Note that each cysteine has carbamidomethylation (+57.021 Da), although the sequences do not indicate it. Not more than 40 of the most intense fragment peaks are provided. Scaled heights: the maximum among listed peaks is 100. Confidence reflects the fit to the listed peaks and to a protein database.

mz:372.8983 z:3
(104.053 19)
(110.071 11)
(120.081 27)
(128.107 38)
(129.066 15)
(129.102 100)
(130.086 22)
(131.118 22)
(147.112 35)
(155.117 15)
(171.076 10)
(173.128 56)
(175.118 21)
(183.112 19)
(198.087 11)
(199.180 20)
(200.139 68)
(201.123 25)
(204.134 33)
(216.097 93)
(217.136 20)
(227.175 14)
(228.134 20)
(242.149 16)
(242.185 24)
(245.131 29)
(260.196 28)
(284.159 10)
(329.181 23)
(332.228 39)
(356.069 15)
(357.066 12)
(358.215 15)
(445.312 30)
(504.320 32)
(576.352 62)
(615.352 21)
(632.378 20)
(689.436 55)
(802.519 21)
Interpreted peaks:
| m/z | ion |
|---|---|
| 104.053 | immonium M |
| 129.102 | y1-H2O |
| 130.086 | y1-NH3 |
| 147.112 | y1 |
| 173.128 | a2 |
| 183.112 | b2-H2O |
| 201.123 | b2 |
| 204.134 | y2 |
| 329.181 | internal-TNL |
| 332.228 | y3 |
| 358.215 | internal-LLM |
| 445.312 | y4 |
| 576.352 | y5 |
| 689.436 | y6 |
| 802.519 | y7 |
Candidate peptides: {"VTNLLMLKGK": "65%", "VTNILMLKGK": "30%"}
The I/L forms fit the peaks equally well.
Precursor neutral mass: 1115.673 Da

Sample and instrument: The sample is from Homo sapiens. Conditions of this sample: method: strong cation exchange fractionation; extract: strong cation exchange peptide fraction; fraction: SCX fraction X. The proteins underwent trypsin digestion. Fragmentation used: HCD.